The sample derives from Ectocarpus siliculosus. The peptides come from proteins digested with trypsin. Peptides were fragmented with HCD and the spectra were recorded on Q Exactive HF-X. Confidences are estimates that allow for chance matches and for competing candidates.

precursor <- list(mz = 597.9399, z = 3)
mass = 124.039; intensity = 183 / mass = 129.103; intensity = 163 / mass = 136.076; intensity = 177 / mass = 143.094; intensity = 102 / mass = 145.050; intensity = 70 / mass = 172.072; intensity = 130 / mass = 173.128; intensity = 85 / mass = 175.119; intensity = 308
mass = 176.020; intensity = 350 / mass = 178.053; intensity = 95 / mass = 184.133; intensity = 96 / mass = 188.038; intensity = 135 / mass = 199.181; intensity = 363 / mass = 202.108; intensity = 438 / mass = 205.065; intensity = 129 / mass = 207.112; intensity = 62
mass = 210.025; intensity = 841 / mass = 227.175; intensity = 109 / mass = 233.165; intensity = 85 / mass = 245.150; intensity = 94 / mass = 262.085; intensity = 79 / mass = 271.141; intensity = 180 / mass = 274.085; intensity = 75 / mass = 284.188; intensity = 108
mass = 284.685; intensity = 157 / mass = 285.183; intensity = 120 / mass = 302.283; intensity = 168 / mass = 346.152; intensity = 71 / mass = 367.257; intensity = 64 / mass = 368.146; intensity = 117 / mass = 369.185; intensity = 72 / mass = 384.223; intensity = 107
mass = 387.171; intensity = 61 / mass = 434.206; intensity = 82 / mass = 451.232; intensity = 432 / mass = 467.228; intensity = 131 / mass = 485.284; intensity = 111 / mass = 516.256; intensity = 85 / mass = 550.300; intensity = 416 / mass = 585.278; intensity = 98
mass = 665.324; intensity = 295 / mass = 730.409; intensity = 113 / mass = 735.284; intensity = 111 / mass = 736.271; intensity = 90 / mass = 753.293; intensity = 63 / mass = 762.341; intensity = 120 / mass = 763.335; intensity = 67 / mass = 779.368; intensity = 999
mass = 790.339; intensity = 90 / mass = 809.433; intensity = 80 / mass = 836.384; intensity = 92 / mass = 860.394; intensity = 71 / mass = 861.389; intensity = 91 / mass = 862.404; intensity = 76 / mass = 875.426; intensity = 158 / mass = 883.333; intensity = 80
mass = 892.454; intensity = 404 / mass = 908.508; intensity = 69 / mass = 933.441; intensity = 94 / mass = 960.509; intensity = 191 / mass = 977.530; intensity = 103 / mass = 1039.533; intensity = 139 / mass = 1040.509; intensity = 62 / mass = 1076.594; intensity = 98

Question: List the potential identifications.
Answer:
1) GM[+15.9949]SIM[+15.9949]NSFINDVFER (99%)

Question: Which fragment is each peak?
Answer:
mz,ion
175.119,y(1)
205.065,b(2)
274.085,b(3)-H2O
387.171,b(4)-H2O
434.206,y(3)-NH3
451.232,y(3)
550.300,y(4)
665.324,y(5)
735.284,b(7)-H2O
736.271,b(7)-NH3
753.293,b(7)
762.341,y(6)-NH3
779.368,y(6)
875.426,y(7)-NH3
883.333,b(8)-NH3
892.454,y(7)
1039.533,y(8)